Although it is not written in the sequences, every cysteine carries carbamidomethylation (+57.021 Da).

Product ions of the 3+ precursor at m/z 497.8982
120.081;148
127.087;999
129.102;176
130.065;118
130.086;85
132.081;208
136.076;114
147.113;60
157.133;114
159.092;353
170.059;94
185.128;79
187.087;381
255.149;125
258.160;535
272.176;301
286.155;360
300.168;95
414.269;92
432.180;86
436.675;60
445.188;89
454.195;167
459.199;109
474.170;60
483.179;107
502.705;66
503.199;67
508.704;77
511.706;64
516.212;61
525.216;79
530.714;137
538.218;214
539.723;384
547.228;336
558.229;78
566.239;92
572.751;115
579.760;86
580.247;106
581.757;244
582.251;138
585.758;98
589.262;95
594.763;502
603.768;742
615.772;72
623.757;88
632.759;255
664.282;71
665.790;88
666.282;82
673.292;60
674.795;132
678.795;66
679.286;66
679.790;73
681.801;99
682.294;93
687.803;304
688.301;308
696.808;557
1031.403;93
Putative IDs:
- VWIADSSNFTVSK, carrying a calcium ion in place of two protons (+37.947 Da) at an undetermined site | low
Observed mass: 1490.673 Da
Fragment assignments: 147.113 y1; 511.706 y9(2+); 547.228 y10(2+); 603.768 y11(2+); 696.808 y12(2+); 286.155 b2; 129.102 y1-H2O; 130.086 y1-NH3; 502.705 y9-H2O(2+); 503.199 y9-NH3(2+); 538.218 y10-H2O(2+); 594.763 y11-H2O(2+); 687.803 y12-H2O(2+); 688.301 y12-NH3(2+); 258.160 a2; 157.133 int IA-CO; 185.128 int IA; 272.176 int WI-CO; 300.168 int WI; 120.081 imm(F); 159.092 imm(W)

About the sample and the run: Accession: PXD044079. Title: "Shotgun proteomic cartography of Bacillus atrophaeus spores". Taxon: Bacillus atrophaeus ATCC 9372. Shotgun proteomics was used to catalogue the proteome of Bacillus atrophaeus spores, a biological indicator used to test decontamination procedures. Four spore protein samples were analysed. Sample details: strain: ATCC 9372; material: spores; extract: SDS-PAGE single band, trypsin digest. Protein cleavage by trypsin. Analysis was carried out on Q Exactive HF.